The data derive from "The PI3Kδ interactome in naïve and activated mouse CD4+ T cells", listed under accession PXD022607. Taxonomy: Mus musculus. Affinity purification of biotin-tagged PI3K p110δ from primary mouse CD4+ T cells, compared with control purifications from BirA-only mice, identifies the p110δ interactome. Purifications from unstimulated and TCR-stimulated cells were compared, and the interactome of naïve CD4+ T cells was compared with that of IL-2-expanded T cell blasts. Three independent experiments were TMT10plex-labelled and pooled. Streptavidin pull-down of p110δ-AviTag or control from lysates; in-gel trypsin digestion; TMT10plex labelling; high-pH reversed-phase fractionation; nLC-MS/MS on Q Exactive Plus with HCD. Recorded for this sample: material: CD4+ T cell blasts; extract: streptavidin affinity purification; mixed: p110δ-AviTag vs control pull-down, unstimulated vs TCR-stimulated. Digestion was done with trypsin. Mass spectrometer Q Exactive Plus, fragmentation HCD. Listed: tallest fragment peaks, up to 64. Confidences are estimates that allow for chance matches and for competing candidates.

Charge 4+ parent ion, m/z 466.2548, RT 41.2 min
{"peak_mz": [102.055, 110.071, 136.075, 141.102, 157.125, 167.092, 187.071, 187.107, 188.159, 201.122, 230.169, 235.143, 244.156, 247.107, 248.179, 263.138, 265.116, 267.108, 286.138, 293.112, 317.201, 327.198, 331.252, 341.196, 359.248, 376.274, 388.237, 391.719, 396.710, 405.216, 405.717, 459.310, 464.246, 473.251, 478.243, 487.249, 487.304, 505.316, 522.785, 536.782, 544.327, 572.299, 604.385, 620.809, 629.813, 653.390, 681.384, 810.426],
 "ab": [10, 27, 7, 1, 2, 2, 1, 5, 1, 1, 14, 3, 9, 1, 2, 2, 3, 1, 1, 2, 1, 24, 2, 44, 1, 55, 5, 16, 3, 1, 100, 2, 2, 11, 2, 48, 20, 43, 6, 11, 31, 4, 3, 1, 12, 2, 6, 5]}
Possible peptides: {"[TMT6plex]-SAVGHEYVADVEK[TMT6plex]": "99%"}
Modifications: a TMT 6/10/11-plex tag on the N-terminus and a TMT 6/10/11-plex tag on K13; Chemical formula: C77[13C]8H134N18[15N]2O26; Error: -4.6 ppm; Bonds covered: 12 of 12; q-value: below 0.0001; From protein: Hematopoietic lineage cell-specific protein (Hcls1, P49710); Taxon: Mus musculus; Residues the ladder does not order: none
Fragment matches:
| m/z | ion |
|---|---|
| 376.274 | y1 |
| 505.316 | y2 |
| 604.385 | y3 |
| 317.201 | b1 |
| 388.237 | b2 |
| 487.304 | b3 |
| 544.327 | b4 |
| 681.384 | b5 |
| 341.196 | b5 2+ |
| 810.426 | b6 |
| 405.717 | b6 2+ |
| 487.249 | b7 2+ |
| 536.782 | b8 2+ |
| 572.299 | b9 2+ |
| 629.813 | b10 2+ |
| 359.248 | y1-NH3 |
| 244.156 | y2-H2O 2+ |
| 396.710 | b6-H2O 2+ |
| 478.243 | b7-H2O 2+ |
| 620.809 | b10-H2O 2+ |
| 459.310 | a3 |
| 653.390 | a5 |
| 187.071 | internal AD |
| 235.143 | internal YV-CO |
| 263.138 | internal YV |
| 265.116 | internal EY-CO |
| 267.108 | internal HE |
| 286.138 | internal VAD |
| 293.112 | internal EY |
| 102.055 | imm(E) |
| 110.071 | imm(H) |
| 136.075 | imm(Y) |
| 230.169 | whole tag |